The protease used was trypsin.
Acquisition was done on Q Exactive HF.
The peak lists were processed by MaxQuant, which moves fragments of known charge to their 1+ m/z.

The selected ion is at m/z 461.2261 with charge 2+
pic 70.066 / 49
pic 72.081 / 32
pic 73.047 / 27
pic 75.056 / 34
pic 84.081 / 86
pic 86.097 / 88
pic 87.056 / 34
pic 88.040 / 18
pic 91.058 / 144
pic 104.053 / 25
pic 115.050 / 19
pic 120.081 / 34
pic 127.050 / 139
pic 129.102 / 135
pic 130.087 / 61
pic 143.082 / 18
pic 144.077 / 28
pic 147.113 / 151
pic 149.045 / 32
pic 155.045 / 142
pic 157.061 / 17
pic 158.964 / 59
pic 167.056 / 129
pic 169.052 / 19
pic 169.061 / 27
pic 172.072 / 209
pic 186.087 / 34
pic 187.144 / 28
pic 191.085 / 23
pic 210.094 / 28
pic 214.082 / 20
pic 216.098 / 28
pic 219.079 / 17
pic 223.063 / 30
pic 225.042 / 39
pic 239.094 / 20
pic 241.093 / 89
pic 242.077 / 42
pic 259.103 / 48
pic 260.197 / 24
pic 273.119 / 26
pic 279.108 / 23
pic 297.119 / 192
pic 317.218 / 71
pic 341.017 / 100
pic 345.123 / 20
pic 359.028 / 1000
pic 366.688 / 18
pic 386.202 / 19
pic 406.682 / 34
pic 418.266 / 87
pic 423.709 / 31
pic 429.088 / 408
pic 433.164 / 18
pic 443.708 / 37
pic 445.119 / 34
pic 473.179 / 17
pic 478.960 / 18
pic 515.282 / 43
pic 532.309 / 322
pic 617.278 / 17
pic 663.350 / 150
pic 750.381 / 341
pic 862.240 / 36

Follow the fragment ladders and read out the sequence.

From precursor m/z 461.2261 and charge 2+, the neutral mass comes to 920.438 Da.

y series | from C-terminus | start H2O + H+ (19.018):
y1 147.113: +128.095 = K
y2 260.197: +113.084 = L/I
y3 317.218: +57.021 = G
y4 418.266: +101.048 = T
y5 532.309: +114.043 = N
y6 663.350: +131.041 = M
y7 750.381: +87.031 = S
Step from the last y ion to MH+: 171.06 = a gap (could be G + N, in either order)

b series, read from the N-terminus, starting from a proton (1.007):
b2 172.072: +171.065 = a gap (could be G + N, in either order)
b3 259.103: +87.031 = S

Result: <171.065>SMNTGLK, incomplete where a mass is shown. I and L are not distinguished.

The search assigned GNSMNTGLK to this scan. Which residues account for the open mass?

171.065: GN, 171.064 by calculation
The peptide's calculated mass is 920.439 Da.

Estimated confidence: 99%
Peak labels:
84.081,Imm-K-NH3
86.097,Imm-L/I
87.056,Imm-N
104.053,Imm-M
129.102,y1-H2O+
130.087,y1-NH3+
144.077,a2+
147.113,y1+
155.045,b2-NH3+
172.072,b2+
241.093,b3-H2O+
242.077,b3-NH3+
259.103,b3+
260.197,y2+
273.119,internal NTG
317.218,y3+
366.688,y7-H2O++
386.202,internal NTGL
418.266,y4+
423.709,y8-H2O++
515.282,y5-NH3+
532.309,y5+
663.350,y6+
750.381,y7+